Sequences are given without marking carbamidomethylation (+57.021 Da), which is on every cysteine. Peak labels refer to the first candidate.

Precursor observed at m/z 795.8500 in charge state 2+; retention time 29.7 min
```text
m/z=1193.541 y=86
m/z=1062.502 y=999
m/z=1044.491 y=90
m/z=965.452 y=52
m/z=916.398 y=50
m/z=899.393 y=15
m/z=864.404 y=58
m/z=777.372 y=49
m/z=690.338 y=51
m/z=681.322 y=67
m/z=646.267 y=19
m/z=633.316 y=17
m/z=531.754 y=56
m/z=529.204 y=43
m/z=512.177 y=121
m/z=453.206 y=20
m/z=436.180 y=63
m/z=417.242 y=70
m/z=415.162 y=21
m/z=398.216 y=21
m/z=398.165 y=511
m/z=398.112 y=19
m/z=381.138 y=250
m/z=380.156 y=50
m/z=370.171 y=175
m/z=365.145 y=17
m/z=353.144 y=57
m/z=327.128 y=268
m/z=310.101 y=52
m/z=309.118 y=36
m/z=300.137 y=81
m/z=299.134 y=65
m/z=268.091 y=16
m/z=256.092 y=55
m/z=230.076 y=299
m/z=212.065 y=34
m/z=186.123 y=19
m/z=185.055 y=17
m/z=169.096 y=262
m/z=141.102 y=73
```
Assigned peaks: y4 417.242, y6 633.316, y7 690.338, y8 777.372, y9 864.404, y10 965.452, y11 1062.502, y11 2+ 531.754, y12 1193.541, y14 2+ 681.322, b2 230.076, b3 327.128, b4 398.165, b5 529.204, y11-H2O 1044.491, b2-H2O 212.065, b3-H2O 309.118, b3-NH3 310.101, b4-H2O 380.156, b4-NH3 381.138, b5-NH3 512.177, a3 299.134, a4 370.171, PA-CO internal 141.102, PA internal 169.096, PAM internal 300.137
Matches:
#1 DNPAMPTSSGSEGNVK, probability 99%
Mods: none
Formula: C63H103N19O27S
Explained intensity: 91%
Cleavages seen: 10 of 15
Protein match: Caspase-1 (CASP1, P29466)
Species: Homo sapiens
Measured neutral mass: 1589.685 Da
Residues the ladder does not order: D1-N2, S11-E12, G13-K16

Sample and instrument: Species: Homo sapiens. Method used for fragmentation: HCD.